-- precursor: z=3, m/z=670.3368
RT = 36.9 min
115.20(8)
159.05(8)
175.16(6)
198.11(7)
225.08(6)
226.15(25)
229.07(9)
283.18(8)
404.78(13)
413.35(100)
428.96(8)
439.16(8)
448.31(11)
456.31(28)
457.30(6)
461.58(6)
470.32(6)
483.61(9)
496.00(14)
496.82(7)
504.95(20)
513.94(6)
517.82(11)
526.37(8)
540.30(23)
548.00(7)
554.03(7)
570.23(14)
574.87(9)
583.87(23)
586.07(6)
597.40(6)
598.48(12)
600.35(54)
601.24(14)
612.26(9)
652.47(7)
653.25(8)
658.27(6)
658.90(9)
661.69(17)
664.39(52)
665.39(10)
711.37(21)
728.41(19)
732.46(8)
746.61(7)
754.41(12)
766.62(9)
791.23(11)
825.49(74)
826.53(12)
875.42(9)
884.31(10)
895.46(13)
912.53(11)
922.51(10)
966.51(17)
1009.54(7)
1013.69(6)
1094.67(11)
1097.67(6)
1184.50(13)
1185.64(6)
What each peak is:
mz,ion
175.16,y1
456.31,y4
600.35,y6
728.41,y7
825.49,y8
413.35,y8²⁺
912.53,y9
791.23,y16²⁺
884.31,y17²⁺
470.32,b8²⁺
513.94,b9²⁺
1097.67,b10
1184.50,b11
526.37,y5-NH3
711.37,y7-NH3
895.46,y9-NH3
966.51,y10-NH3
225.08,b2-H2O
226.15,b2-NH3
922.51,b8-NH3
1009.54,b9-NH3
504.95,b9-H2O²⁺
540.30,b10-H2O²⁺
229.07,y2-NH3 or y4²⁺
583.87,b11-H2O²⁺ or y17-H2O³⁺
875.42,y17-NH3²⁺ or y17-H2O²⁺
664.39,parent-H2O³⁺
159.05,W immonium
457.30,y4 M+1
601.24,y6 M+1
826.53,y8 M+1
1185.64,b11 M+1
Matches:
- QNWGREPASASPQGSPLAR: 99%
Modifications: none
Molecular formula: C85H133N29O28
Calculated mass: 2007.9875 Da
Precursor mass error: +0.5 ppm
Matched intensity: 69%
Cleavages seen: 10 of 18
Neutral mass: 2007.989 Da
Residues the ladder does not order: Q1-N2, G4-A8, G14-S15, P16-A18

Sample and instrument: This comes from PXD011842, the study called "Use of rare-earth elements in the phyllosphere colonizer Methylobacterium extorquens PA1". Organism of origin: Methylorubrum extorquens PA1. Experimental condition: strain: PA1; material: bacterial cells; setting: in planta (Arabidopsis thaliana phyllosphere). Peptides were generated by digestion with trypsin. The mass spectrometer used was Orbitrap Fusion, with HCD as the fragmentation method. MS2 resolution: low (0.5 m/z tolerance).